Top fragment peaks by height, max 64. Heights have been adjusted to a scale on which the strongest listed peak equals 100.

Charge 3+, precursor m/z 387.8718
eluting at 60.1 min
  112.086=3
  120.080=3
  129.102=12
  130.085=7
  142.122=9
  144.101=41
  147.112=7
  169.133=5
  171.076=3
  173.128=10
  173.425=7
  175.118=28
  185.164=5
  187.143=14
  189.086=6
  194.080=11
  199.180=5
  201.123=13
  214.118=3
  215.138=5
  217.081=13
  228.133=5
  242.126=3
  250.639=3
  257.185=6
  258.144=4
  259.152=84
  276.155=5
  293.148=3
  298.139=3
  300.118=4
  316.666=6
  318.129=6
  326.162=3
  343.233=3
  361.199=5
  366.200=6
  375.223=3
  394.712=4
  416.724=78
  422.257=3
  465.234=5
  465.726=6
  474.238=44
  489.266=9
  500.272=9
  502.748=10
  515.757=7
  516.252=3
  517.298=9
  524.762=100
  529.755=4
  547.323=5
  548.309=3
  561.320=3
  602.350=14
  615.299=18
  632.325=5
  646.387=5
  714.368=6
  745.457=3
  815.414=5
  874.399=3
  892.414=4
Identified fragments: 175.118: y1, 517.298: y3, 259.152: y3^2+, 632.325: y4, 316.666: y4^2+, 366.200: y5^2+, 416.724: y6^2+, 474.238: y7^2+, 524.762: y8^2+, 215.138: b2, 500.272: y3-NH3, 250.639: y3-NH3^2+, 615.299: y4-NH3, 714.368: y5-NH3, 815.414: y6-NH3, 465.234: y7-H2O^2+, 465.726: y7-NH3^2+, 515.757: y8-H2O^2+, 516.252: y8-NH3^2+, 187.143: a2, 173.128: internal-TV-CO, 189.086: internal-TD-CO, 201.123: internal-TV, 217.081: internal-TD, 300.118: internal-TDT-H2O, 318.129: internal-TDT, 112.086: immonium R-NH3
Candidate peptides:
1) ITDTVDWRR [0.99]
Modified residues: none; Chemical formula: C50H80N16O16; Theoretical neutral mass: 1160.5938 Da; Precursor error: -0.2 ppm; Matched intensity: 68%; Protein's organism: [Clostridium] asparagiforme; Measured neutral mass: 1160.594 Da

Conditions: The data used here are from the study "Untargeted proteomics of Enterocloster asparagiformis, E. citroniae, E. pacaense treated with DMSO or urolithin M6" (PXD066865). Recorded for this sample: material: cell lysate; treatment: vehicle (DMSO); time: 4 h. Peptides were produced with trypsin as the protease. Spectra from Orbitrap Fusion.